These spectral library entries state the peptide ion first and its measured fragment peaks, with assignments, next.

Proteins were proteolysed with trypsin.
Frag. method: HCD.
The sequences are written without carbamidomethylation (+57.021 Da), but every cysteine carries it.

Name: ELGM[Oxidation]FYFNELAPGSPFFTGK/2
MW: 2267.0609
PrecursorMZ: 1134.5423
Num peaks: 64
204.135 6 y2
205.064 6 GM[Oxidation] internal
217.133 3 PF-CO internal
225.123 3 b2-H2O
242.113 3 PGS internal
245.128 4 PF internal
254.149 3
283.144 4
300.156 5 b3
305.182 10 y3
318.149 3 LGM[Oxidation] internal
337.187 9
352.133 4 GM[Oxidation]F internal
392.198 4 PFF internal
429.179 22 b4-H2O
447.192 4 b4
452.250 10 y4
486.235 4 PGSPF internal
492.760 4
493.246 3 PFFT internal
530.260 3 b5-CH4SO
548.255 11
576.247 13 b5-H2O
594.261 4 b5
605.310 4
615.297 4
633.299 8 PGSPFF internal
675.382 3
693.325 5 b6-CH4SO
696.372 34 y6
711.324 4
712.313 4
716.336 6
729.332 3 a6
734.348 4
739.309 8 b6-H2O
757.330 4 b6
783.404 7 y7
809.388 4
810.380 3
840.412 7
919.462 9 y9-H2O
937.477 100 y9
973.443 4
984.514 11
1008.514 27 y10
1018.422 3 b8
1121.597 10 y11
1129.466 5 b9-H2O
1130.469 5 b9-H2O iso1
1155.572 4
1191.548 3
1192.541 3
1196.615 3
1250.645 6 y12
1251.633 4
1364.668 9 y13
1370.672 3
1427.690 6
1428.676 3
1511.757 9 y14
1674.794 4 y15
1675.821 6
1821.894 3 y16
Confidence: 99%

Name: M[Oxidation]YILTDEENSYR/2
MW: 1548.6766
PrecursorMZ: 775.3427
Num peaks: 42
171.112 6
175.119 7 y1
181.096 4
183.112 4
189.616 4
195.298 4
199.180 4
219.112 10
223.107 4
226.118 7
232.306 4
234.223 6
244.130 4
247.108 5 b2-CH4SO
283.111 63 a2
286.153 5
311.106 58 b2
312.213 5
315.165 5
321.043 5
355.190 6
360.193 21 b3-CH4SO
396.194 7 a3
424.189 84 b3
539.263 8 y4
601.320 8
647.260 5
668.301 11 y5
711.813 8
731.354 18
740.078 7
758.344 6
770.823 7
797.348 30 y6
912.370 35 y7
967.426 7
989.477 8
1013.417 77 y8
1029.593 10
1126.497 100 y9
1177.674 6
1239.587 52 y10
Confidence: 99%